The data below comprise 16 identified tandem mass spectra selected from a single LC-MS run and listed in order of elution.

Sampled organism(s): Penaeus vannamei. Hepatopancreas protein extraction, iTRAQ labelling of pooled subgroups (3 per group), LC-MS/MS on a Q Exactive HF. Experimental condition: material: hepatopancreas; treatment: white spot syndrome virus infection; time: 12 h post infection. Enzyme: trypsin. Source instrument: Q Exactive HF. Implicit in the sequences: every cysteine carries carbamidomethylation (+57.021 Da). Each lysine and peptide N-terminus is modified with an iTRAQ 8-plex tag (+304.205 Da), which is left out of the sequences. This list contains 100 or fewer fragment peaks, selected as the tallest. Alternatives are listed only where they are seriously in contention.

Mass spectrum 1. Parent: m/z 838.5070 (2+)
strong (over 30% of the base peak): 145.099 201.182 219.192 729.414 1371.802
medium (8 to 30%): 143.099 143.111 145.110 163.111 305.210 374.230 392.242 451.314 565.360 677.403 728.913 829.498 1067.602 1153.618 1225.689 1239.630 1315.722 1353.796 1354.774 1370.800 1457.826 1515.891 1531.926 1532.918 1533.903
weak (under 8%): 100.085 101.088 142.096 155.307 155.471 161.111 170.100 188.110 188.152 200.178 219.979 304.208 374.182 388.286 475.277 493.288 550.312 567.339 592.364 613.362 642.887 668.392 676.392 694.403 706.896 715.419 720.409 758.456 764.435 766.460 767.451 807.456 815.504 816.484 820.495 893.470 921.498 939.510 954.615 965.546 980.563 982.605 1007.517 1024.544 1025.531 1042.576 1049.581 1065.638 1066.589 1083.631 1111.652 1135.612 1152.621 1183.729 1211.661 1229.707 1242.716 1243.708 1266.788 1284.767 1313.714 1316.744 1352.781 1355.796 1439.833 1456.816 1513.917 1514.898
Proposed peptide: STGKENK, probable, 90%
PTMs: only the fixed ones
Calculated monoisotopic mass: 1675.0033 Da
Precursor error: -2.3 ppm
Intensity explained: 14%
Backbone bonds with an ion: 6 of 6
Precursor neutral mass: 1674.999 Da
Peak labels: tag ion (305.210), b1 (392.242), y1 (451.314), b2-H2O (475.277), b2 (493.288), b3 (550.312), y2 (565.360), y5^2+ (592.364), b6^2+ (613.362), y6^2+ (642.887), y3-H2O (676.392), y3 (694.403), parent-H2O^2+ (829.498), a4 (954.615), b4 (982.605), b5 (1111.652), y5 (1183.729), b6 (1225.689), y6 (1284.767)

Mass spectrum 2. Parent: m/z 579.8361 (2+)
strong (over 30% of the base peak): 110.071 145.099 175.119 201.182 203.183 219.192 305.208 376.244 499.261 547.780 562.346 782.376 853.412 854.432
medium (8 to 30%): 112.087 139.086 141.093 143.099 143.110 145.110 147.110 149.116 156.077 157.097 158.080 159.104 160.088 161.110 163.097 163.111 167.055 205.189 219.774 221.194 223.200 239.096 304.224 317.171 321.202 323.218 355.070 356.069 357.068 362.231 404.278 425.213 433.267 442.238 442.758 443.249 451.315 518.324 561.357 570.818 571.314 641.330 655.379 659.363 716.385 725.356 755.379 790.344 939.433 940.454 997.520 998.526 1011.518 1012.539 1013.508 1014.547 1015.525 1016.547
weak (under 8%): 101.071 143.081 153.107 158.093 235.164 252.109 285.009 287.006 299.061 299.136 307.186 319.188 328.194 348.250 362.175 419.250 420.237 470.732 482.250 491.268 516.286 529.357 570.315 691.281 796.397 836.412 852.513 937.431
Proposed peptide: VNHVTER, probable, 85%; alternatively other, unlikely, 15%
PTMs: only the fixed ones
Calculated monoisotopic mass: 1157.6460 Da
Precursor error: +10.1 ppm
Intensity explained: 12%
Backbone bonds with an ion: 4 of 6
Precursor neutral mass: 1157.658 Da
Peak labels: immonium H (110.071), immonium R-NH3 (112.087), y1-NH3 (158.093), y1 (175.119), b1 (404.278), b5-H2O^2+ (419.250), b2 (518.324), parent-H2O^2+ (570.818), parent-NH3^2+ (571.314), y5 (641.330), b3 (655.379), y6 (755.379)

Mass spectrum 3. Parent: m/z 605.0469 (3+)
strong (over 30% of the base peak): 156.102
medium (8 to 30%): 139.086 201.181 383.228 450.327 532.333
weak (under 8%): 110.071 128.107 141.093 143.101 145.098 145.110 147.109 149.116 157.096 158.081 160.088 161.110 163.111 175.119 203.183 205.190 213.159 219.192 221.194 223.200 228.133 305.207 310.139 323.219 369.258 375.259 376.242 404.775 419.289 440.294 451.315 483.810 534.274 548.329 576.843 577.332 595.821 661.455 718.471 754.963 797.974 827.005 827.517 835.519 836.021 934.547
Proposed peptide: KDGSVGPLK, probable, 90%
PTMs: only the fixed ones
Calculated monoisotopic mass: 1812.1237 Da
Precursor error: -2.7 ppm
Intensity explained: 5%
Backbone bonds with an ion: 4 of 8
Precursor neutral mass: 1812.119 Da
Peak labels: b1^2+ (369.258), y1 (451.315), b5^2+ (548.329), b6^2+ (576.843), y3 (661.455), y4 (718.471)

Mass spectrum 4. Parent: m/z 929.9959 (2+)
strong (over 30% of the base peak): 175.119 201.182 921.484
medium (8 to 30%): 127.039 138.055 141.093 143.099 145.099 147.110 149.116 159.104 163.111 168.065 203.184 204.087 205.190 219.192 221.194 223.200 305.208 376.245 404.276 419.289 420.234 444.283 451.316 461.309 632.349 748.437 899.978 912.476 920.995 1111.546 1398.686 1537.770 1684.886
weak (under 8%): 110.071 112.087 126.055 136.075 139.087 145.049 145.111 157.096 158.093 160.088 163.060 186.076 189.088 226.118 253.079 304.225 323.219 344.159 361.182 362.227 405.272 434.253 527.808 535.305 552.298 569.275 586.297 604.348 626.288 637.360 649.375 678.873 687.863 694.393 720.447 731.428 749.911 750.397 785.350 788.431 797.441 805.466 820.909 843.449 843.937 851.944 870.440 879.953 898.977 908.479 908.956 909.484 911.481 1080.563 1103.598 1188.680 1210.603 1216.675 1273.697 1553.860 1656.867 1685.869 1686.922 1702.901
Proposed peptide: RGMVGPSGGLGPQGER, confident, 99%
PTMs: only the fixed ones
Calculated monoisotopic mass: 1857.9786 Da
Precursor error: -0.7 ppm
Intensity explained: 37%
Backbone bonds with an ion: 10 of 15
Precursor neutral mass: 1857.977 Da
Peak labels: immonium R-NH3 (112.087), y1-NH3 (158.093), y1 (175.119), y3-NH3 (344.159), y3 (361.182), b1 (461.309), b9^2+ (552.298), y5-NH3 (569.275), y5 (586.297), y6-NH3 (626.288), b3-NH3 (632.349), b11^2+ (637.360), b3 (649.375), a4 (720.447), b4-NH3 (731.428), b4 (748.437), b13^2+ (749.911), b5-NH3 (788.431), b5 (805.466), y9 (870.440), parent-H2O^2+ (920.995), parent-NH3^2+ (921.484), b9 (1103.598), y12 (1111.546), a10 (1188.680), y13 (1210.603), b10 (1216.675), b11 (1273.697), y15 (1398.686), b15 (1684.886)

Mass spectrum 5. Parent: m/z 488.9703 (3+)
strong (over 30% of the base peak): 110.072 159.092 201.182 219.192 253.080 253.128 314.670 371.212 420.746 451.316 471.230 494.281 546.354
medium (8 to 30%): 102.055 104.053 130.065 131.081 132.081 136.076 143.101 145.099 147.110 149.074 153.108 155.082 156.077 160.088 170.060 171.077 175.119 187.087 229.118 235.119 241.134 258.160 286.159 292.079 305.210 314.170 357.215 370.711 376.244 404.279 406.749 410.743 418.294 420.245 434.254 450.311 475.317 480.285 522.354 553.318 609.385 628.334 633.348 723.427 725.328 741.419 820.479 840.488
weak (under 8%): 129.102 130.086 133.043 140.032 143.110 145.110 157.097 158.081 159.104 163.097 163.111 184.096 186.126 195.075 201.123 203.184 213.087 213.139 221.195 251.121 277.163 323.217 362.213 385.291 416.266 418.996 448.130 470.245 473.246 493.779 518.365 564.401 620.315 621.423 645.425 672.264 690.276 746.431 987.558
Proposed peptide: IGAVPGIHQLR, probable, 90%
PTMs: only the fixed ones
Calculated monoisotopic mass: 1463.8879 Da
Precursor error: +0.8 ppm
Intensity explained: 15%
Backbone bonds with an ion: 8 of 10
Precursor neutral mass: 1463.889 Da
Peak labels: immonium H (110.072), y1 (175.119), y4^2+ (277.163), tag ion (305.210), y6^2+ (362.213), y7^2+ (410.743), y3 (416.266), b1 (418.294), b2 (475.317), a3 (518.365), b3 (546.354), y4 (553.318), b4 (645.425), y6 (723.427), y7 (820.479)

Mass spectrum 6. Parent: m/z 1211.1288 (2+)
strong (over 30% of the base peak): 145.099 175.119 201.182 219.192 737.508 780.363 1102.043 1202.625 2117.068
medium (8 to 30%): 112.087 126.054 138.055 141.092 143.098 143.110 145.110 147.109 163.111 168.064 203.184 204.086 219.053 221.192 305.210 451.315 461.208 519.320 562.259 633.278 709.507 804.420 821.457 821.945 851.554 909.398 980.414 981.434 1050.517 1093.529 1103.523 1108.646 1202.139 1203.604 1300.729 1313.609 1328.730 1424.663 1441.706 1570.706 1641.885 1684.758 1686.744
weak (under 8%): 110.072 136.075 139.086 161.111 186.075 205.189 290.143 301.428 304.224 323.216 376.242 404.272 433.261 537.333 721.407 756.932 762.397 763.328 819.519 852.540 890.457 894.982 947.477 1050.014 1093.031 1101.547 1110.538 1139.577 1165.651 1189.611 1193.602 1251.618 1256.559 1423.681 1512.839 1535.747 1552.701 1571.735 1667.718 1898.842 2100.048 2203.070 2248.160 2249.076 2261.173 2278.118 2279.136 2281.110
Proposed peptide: KNEQGYLAEFATGNDR, confident, 99%
PTMs: only the fixed ones
Calculated monoisotopic mass: 2420.2546 Da
Precursor error: -4.8 ppm
Intensity explained: 39%
Backbone bonds with an ion: 11 of 15
Precursor neutral mass: 2420.243 Da
Peak labels: immonium R-NH3 (112.087), immonium Y (136.075), y1 (175.119), y2 (290.143), tag ion (305.210), y4 (461.208), y5 (562.259), a1 (709.507), b1 (737.508), b8^2+ (756.932), y7-NH3 (763.328), y7 (780.363), b9^2+ (821.457), b2 (851.554), b10^2+ (894.982), y8 (909.398), y10 (1093.529), b4 (1108.646), parent-H2O^2+ (1202.139), parent-NH3^2+ (1202.625), y12 (1313.609), b6 (1328.730), y13-H2O (1423.681), y13-NH3 (1424.663), b8 (1512.839), y14-H2O (1552.701), y14 (1570.706), b9 (1641.885), y15-NH3 (1667.718), y15 (1684.758)

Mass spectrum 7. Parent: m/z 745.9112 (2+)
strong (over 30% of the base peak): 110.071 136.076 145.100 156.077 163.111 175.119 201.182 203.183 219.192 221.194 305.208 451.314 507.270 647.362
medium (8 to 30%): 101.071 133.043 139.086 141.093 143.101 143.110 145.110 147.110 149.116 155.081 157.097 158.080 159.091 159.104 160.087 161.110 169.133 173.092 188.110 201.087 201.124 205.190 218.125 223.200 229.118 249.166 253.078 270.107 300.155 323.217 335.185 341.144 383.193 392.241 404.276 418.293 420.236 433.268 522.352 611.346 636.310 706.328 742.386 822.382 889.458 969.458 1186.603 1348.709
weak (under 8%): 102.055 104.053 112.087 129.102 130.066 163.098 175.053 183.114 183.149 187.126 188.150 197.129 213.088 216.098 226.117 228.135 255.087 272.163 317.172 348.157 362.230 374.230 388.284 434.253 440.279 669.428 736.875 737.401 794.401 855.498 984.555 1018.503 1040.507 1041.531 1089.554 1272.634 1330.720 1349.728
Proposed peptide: SDEWFAK, probable, 90%
PTMs: only the fixed ones
Calculated monoisotopic mass: 1489.8027 Da
Precursor error: +3.5 ppm
Intensity explained: 13%
Backbone bonds with an ion: 6 of 6
Precursor neutral mass: 1489.808 Da
Peak labels: immonium E (102.055), immonium W (159.091), b1 (392.241), y1 (451.314), b2 (507.270), y2 (522.352), b3 (636.310), y3 (669.428), parent-NH3^2+ (737.401), b4 (822.382), y4 (855.498), b5 (969.458), y5 (984.555), b6 (1040.507)

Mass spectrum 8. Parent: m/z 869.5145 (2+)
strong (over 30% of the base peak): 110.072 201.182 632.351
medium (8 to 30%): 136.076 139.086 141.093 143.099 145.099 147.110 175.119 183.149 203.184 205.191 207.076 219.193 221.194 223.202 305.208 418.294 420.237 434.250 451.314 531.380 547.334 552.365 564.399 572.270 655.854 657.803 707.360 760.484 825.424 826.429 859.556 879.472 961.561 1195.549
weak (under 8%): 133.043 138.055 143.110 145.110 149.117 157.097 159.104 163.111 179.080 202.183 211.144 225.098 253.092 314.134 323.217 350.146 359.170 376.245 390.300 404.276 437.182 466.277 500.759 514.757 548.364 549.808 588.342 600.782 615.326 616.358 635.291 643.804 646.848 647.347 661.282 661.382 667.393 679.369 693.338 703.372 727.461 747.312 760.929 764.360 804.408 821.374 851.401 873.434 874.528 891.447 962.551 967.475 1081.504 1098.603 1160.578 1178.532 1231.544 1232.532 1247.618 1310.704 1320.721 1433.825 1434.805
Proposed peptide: LLTQVPDDTK, probable, 90%
PTMs: only the fixed ones
Calculated monoisotopic mass: 1737.0134 Da
Precursor error: +0.6 ppm
Intensity explained: 13%
Backbone bonds with an ion: 7 of 9
Precursor neutral mass: 1737.014 Da
Peak labels: a1 (390.300), b1 (418.294), y1 (451.314), b2 (531.380), y2 (552.365), y3 (667.393), b4 (760.484), b5 (859.556), y5 (879.472), y9 (1320.721)
Further peaks fit a co-eluting peptide: ELCPSHDGNVNNYGDPFNVR (3+, m/z 870.08): y1 (175.119), b2 (547.334), y5 (632.351), b5 (891.447), y9 (1081.504), y10 (1195.549)

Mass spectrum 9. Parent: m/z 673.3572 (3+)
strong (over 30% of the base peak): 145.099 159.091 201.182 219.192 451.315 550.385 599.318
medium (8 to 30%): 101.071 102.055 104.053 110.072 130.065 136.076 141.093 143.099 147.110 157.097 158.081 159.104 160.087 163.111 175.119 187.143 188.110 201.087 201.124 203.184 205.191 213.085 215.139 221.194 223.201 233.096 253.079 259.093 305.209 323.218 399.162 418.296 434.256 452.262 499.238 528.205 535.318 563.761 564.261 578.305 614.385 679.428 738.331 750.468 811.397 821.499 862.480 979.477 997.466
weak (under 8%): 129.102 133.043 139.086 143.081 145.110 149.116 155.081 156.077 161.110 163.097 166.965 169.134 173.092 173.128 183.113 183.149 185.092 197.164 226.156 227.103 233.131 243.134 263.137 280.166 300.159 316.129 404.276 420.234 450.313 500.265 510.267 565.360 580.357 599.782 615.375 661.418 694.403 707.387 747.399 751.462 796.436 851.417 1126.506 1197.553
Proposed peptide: FM[Oxidation]PDWEAAAEVK, confident, 99%
PTMs: oxidation on M2
Calculated monoisotopic mass: 2017.0440 Da
Precursor error: +2.8 ppm
Intensity explained: 30%
Backbone bonds with an ion: 9 of 11
Precursor neutral mass: 2017.050 Da
Peak labels: immonium E (102.055), immonium M (104.053), immonium W (159.091), internal-PDW (399.162), y1 (451.315), internal-PDWE (528.205), b2-CH4SO (535.318), y2 (550.385), b2 (599.318), y3-H2O (661.418), y3 (679.428), b4-CH4SO (747.399), y4 (750.468), b4 (811.397), y5 (821.499), b5-H2O (979.477), b5 (997.466), b6 (1126.506), b7 (1197.553)

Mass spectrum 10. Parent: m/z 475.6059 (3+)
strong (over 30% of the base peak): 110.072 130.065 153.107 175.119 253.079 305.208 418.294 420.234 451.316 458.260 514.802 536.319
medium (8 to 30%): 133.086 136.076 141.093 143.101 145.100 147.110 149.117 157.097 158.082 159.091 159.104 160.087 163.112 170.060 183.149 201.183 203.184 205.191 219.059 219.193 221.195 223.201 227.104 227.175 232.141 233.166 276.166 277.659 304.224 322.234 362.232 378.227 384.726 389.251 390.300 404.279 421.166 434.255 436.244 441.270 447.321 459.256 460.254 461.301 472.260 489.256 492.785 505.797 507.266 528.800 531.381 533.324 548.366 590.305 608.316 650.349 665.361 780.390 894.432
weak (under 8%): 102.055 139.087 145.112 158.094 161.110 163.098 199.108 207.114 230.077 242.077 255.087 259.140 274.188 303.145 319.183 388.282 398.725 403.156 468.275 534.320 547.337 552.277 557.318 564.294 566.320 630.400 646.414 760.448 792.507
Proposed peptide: LINDEFLTR, confident, 99%
PTMs: only the fixed ones
Calculated monoisotopic mass: 1423.7978 Da
Precursor error: -1.3 ppm
Intensity explained: 16%
Backbone bonds with an ion: 8 of 8
Precursor neutral mass: 1423.796 Da
Peak labels: immonium E (102.055), y1-NH3 (158.094), y1 (175.119), y2-NH3 (259.140), y2 (276.166), y3 (389.251), a1 (390.300), b1 (418.294), b2 (531.381), y4 (536.319), y5 (665.361), b4 (760.448), y6 (780.390), y7 (894.432)

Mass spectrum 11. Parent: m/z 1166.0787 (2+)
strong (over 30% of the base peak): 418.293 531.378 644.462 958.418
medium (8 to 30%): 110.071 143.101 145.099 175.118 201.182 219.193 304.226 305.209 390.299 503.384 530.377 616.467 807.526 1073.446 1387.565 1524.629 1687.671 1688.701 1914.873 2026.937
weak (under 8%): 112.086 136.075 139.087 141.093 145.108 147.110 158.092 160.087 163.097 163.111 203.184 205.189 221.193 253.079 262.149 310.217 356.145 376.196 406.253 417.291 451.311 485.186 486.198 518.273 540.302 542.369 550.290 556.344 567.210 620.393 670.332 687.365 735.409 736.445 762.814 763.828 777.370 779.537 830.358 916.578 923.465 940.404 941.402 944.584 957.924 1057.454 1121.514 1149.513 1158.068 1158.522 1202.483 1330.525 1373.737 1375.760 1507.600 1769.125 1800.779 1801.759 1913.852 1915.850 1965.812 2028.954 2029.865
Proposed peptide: LLLYHGQEDQCFFNSR, confident, 99%
PTMs: only the fixed ones
Calculated monoisotopic mass: 2330.1421 Da
Precursor error: +0.3 ppm
Intensity explained: 62%
Backbone bonds with an ion: 14 of 15
Precursor neutral mass: 2330.143 Da
Peak labels: immonium H (110.071), immonium R-NH3 (112.086), immonium Y (136.075), y1-NH3 (158.092), y1 (175.118), y2 (262.149), tag ion (305.209), y3 (376.196), a1 (390.299), b1 (418.293), a2 (503.384), b2 (531.378), a3 (616.467), b3 (644.462), y5 (670.332), b9^2+ (687.365), y12^2+ (762.814), b4 (807.526), y6 (830.358), y7-H2O (940.404), y7-NH3 (941.402), b5 (944.584), y7 (958.418), y8 (1073.446), y9 (1202.483), y10 (1330.525), b9 (1373.737), y11 (1387.565), y12-NH3 (1507.600), y12 (1524.629), y13 (1687.671), y14 (1800.779), y15 (1913.852)

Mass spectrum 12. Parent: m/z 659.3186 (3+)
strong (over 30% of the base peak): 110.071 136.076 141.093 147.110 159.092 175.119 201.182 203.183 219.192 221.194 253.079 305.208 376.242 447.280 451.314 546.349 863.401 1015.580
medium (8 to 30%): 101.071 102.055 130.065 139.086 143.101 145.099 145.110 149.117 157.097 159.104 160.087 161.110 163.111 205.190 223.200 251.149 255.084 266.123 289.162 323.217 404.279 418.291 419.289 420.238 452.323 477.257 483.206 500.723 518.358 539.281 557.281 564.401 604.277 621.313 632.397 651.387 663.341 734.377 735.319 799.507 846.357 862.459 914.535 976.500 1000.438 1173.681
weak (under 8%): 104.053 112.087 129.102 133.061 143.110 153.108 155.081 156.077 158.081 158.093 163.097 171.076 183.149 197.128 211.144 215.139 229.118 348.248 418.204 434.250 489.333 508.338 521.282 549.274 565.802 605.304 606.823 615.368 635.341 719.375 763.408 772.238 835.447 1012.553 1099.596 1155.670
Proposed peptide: DGWAELHQMWENR, confident, 99%
PTMs: only the fixed ones
Calculated monoisotopic mass: 1974.9313 Da
Precursor error: +1.3 ppm
Intensity explained: 25%
Backbone bonds with an ion: 11 of 12
Precursor neutral mass: 1974.934 Da
Peak labels: immonium Q (101.071), immonium E (102.055), immonium M (104.053), immonium H (110.071), immonium R-NH3 (112.087), y1-NH3 (158.093), immonium W (159.092), y1 (175.119), y2 (289.162), y3 (418.204), b1 (420.238), b2 (477.257), y7^2+ (500.723), b7^2+ (557.281), y4 (604.277), b8^2+ (621.313), a3 (635.341), b3 (663.341), b4 (734.377), y5 (735.319), y6-NH3 (846.357), b6 (976.500), y7 (1000.438)

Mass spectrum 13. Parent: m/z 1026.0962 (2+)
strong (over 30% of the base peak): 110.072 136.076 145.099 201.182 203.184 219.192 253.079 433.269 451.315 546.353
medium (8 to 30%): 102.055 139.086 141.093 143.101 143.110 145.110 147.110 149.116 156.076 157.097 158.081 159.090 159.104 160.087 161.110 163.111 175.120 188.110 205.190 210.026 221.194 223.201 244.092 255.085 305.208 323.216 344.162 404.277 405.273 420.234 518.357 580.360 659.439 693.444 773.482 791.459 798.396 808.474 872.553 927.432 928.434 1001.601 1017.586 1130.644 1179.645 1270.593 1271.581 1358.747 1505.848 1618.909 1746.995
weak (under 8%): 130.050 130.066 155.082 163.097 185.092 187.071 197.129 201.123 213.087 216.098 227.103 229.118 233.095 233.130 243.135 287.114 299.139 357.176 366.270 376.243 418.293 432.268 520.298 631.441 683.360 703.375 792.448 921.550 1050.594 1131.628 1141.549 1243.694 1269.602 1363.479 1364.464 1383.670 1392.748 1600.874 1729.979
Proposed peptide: QILNVEELDLEK, confident, 99%
PTMs: only the fixed ones
Calculated monoisotopic mass: 2050.1771 Da
Precursor error: +0.3 ppm
Intensity explained: 31%
Backbone bonds with an ion: 11 of 11
Precursor neutral mass: 2050.178 Da
Peak labels: immonium E (102.055), a1 (405.273), b1 (433.269), y1 (451.315), a2 (518.357), b2 (546.353), y2 (580.360), a3 (631.441), b3 (659.439), y3 (693.444), b4 (773.482), y4-NH3 (791.459), y4 (808.474), b5 (872.553), y5 (921.550), b6 (1001.601), parent-NH3^2+ (1017.586), y6 (1050.594), b7 (1130.644), y7 (1179.645), b9 (1358.747), y9 (1392.748), y10 (1505.848), b11 (1600.874), y11 (1618.909)

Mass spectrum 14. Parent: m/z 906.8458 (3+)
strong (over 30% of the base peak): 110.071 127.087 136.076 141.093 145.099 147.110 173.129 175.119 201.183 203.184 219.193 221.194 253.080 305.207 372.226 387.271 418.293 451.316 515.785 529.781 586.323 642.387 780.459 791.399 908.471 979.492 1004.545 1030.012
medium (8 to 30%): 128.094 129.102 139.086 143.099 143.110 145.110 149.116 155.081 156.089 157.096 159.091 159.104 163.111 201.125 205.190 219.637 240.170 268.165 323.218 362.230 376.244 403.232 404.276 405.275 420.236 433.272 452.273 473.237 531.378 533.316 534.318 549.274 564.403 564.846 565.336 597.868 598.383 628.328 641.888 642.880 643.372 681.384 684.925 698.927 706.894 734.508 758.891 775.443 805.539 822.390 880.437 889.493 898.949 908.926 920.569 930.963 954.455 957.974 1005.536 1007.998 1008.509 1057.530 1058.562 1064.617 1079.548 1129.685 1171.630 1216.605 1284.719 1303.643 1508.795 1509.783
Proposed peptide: AHDYPGLLLQATASGNAGLIK, confident, 99%
PTMs: only the fixed ones
Calculated monoisotopic mass: 2717.5326 Da
Precursor error: -6.2 ppm
Intensity explained: 20%
Backbone bonds with an ion: 12 of 20
Precursor neutral mass: 2717.516 Da
Peak labels: immonium H (110.071), immonium Y (136.076), b1 (376.244), y1 (451.316), b6^2+ (473.237), b7^2+ (529.781), y2 (564.403), b8^2+ (586.323), b3 (628.328), b10^2+ (706.894), y4 (734.508), b4 (791.399), y5 (805.539), b7 (1058.562), b8 (1171.630), b9 (1284.719)

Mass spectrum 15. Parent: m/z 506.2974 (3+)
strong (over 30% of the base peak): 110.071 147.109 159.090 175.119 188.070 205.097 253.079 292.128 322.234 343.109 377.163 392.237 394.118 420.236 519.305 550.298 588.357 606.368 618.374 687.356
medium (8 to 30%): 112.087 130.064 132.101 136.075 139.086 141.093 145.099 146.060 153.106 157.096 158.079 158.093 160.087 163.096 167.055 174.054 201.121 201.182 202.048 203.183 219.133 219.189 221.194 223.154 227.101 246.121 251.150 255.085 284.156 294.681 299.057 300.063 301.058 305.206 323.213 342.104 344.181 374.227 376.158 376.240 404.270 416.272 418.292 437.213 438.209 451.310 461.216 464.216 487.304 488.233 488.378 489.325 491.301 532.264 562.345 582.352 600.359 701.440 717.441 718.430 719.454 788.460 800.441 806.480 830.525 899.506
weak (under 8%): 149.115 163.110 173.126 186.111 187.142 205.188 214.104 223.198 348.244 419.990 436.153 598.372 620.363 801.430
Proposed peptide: DVVVLHIFDR, confident, 99%
PTMs: only the fixed ones
Calculated monoisotopic mass: 1515.8716 Da
Precursor error: -0.8 ppm
Intensity explained: 27%
Backbone bonds with an ion: 8 of 9
Precursor neutral mass: 1515.870 Da
Peak labels: immonium H (110.071), immonium R-NH3 (112.087), y1-NH3 (158.093), y1 (175.119), y5^2+ (344.181), b1 (420.236), y3 (437.213), b2 (519.305), y4 (550.298), b3-H2O (600.359), b3 (618.374), y5 (687.356), b4 (717.441), y6 (800.441), b5 (830.525), y7 (899.506)

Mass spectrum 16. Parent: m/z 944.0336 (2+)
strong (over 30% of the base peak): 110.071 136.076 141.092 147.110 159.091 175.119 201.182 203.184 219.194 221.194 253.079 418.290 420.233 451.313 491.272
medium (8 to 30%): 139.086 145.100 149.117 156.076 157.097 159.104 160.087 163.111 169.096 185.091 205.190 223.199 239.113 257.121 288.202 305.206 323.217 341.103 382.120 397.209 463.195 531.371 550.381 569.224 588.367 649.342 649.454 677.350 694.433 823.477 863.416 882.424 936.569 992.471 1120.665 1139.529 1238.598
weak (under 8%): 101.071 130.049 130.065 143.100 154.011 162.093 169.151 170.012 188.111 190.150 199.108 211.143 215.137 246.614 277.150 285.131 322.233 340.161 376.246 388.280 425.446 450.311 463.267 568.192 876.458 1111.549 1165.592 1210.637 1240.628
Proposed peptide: DAWWEFVVVK, confident, 99%
PTMs: only the fixed ones
Calculated monoisotopic mass: 1886.0552 Da
Precursor error: -1.3 ppm
Intensity explained: 24%
Backbone bonds with an ion: 9 of 9
Precursor neutral mass: 1886.053 Da
Peak labels: immonium W (159.091), b1 (420.233), y1 (451.313), internal-WEF (463.195), b2 (491.272), y2 (550.381), a3 (649.342), y3 (649.454), b3 (677.350), b4 (863.416), b5 (992.471), b6 (1139.529), b7 (1238.598)